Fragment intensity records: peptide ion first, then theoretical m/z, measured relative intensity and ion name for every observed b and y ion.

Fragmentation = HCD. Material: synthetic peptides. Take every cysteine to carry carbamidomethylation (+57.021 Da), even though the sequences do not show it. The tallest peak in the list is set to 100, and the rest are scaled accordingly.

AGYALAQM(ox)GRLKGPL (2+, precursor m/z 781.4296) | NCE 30
> 132.102 : 10 <y1>
> 229.155 : 79 <y2>
> 286.176 : 44 <y3>
> 292.129 : 100 <b3>
> 363.166 : 79 <b4>
> 414.271 : 18 <y4>
> 444.260 : 14 <y8²⁺>
> 476.250 : 23 <b5>
> 527.355 : 10 <y5>
> 543.808 : 22 <y10²⁺>
> 547.287 : 22 <b6>
> 600.350 : 22 <y11²⁺>
> 635.869 : 41 <y12²⁺>
> 667.356 : 23 <b13²⁺>
> 675.346 : 10 <b7>
> 717.400 : 13 <y13²⁺>
> 740.478 : 20 <y7>
> 887.513 : 24 <y8>
> 1015.572 : 40 <y9>
> 1086.609 : 62 <y10>
> 1148.588 : 14 <b11>
> 1199.693 : 18 <y11>
> 1276.683 : 32 <b12>
> 1333.704 : 17 <b13>

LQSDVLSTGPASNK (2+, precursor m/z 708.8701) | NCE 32
> 147.113 : 5 <y1>
> 242.150 : 76 <b2>
> 261.156 : 11 <y2>
> 329.182 : 10 <b3>
> 348.188 : 15 <y3>
> 419.225 : 2 <y4>
> 444.209 : 15 <b4>
> 516.278 : 33 <y5>
> 543.277 : 9 <b5>
> 573.299 : 54 <y6>
> 652.328 : 1 <y13²⁺>
> 674.347 : 35 <y7>
> 761.379 : 80 <y8>
> 874.463 : 71 <y9>
> 973.531 : 22 <y10>
> 1088.558 : 18 <y11>
> 1175.590 : 100 <y12>
> 1303.649 : 1 <y13>

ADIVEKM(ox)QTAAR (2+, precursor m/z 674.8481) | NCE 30
> 175.119 : 16 <y1>
> 187.071 : 5 <b2>
> 246.156 : 6 <y2>
> 300.155 : 100 <b3>
> 317.193 : 16 <y3>
> 399.224 : 27 <b4>
> 411.219 : 16 <y7²⁺>
> 418.241 : 14 <y4>
> 475.740 : 32 <y8²⁺>
> 525.274 : 62 <y9²⁺>
> 528.266 : 16 <b5>
> 546.299 : 26 <y5>
> 581.816 : 97 <y10²⁺>
> 639.330 : 18 <y11²⁺>
> 693.335 : 52 <y6>
> 821.430 : 50 <y7>
> 950.472 : 91 <y8>
> 1049.541 : 34 <y9>

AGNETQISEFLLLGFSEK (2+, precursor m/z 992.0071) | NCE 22
> 363.187 : 19 <y3>
> 372.151 : 10 <b4>
> 473.199 : 15 <b5>
> 567.277 : 57 <y5>
> 601.258 : 15 <b6>
> 680.361 : 26 <y6>
> 714.342 : 36 <b7>
> 793.445 : 23 <y7>
> 1182.641 : 16 <y10>
> 1190.569 : 11 <b11>
> 1269.672 : 100 <y11>
> 1303.653 : 21 <b12>
> 1382.757 : 25 <y12>
> 1416.737 : 14 <b13>
> 1510.815 : 23 <y13>
> 1611.863 : 22 <y14>

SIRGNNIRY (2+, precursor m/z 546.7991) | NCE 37
> 182.081 : 11 <y1>
> 201.123 : 19 <b2>
> 321.670 : 6 <b6²⁺>
> 338.182 : 11 <y2>
> 357.224 : 14 <b3>
> 378.212 : 2 <b7²⁺>
> 414.246 : 3 <b4>
> 446.741 : 6 <y7²⁺>
> 451.266 : 7 <y3>
> 456.262 : 30 <b8²⁺>
> 503.283 : 2 <y8²⁺>
> 528.289 : 14 <b5>
> 565.309 : 7 <y4>
> 642.332 : 100 <b6>
> 679.352 : 8 <y5>
> 736.374 : 72 <y6>
> 755.416 : 23 <b7>

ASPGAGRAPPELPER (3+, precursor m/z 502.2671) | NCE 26
> 159.076 : 15 <b2>
> 401.214 : 10 <y3>
> 419.227 : 5 <y7²⁺>
> 514.298 : 5 <y4>
> 561.307 : 10 <y10²⁺>
> 596.825 : 20 <y11²⁺>
> 625.336 : 75 <y12²⁺>
> 673.862 : 100 <y13²⁺>
> 740.394 : 5 <y6>